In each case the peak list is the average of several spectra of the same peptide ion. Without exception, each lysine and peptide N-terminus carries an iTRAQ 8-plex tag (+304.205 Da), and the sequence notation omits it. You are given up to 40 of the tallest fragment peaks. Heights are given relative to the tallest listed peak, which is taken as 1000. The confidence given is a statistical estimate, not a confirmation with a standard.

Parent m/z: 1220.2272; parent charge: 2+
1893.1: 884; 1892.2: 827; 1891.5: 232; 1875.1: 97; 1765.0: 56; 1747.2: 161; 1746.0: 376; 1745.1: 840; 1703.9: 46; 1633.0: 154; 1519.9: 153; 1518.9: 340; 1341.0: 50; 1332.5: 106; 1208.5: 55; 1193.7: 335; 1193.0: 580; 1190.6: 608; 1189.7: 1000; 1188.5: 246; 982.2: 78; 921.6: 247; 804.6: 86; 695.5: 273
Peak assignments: y3 (695.5) | y5 (921.6) | y13 (1765.0) | b11 (1518.9) | b13 (1745.1) | b14 (1892.2) | b8-H2O (1189.7) | b14-NH3 (1875.1) | b8-H2O isotope (1190.6) | b11 isotope (1519.9) | b13 isotope (1746.0) | b14 isotope (1893.1)
ID: QELQLGSFPTILLFPK (90%)
Modified residues: only the fixed ones | Chemical formula: C102[13C]14H187N25[15N]2O29 | Calculated mass: 2438.4398 Da | Protein match: 5'-adenylylsulfate reductase 2, chloroplastic (APR2, P92981) | Taxon: Arabidopsis thaliana | Order not fixed by the main ion series: Q1-L3, Q4-I11, P15-K16

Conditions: Taxonomy: Arabidopsis thaliana. Frag. method: CID. Fragment masses are of low resolution, good to about 0.5 m/z.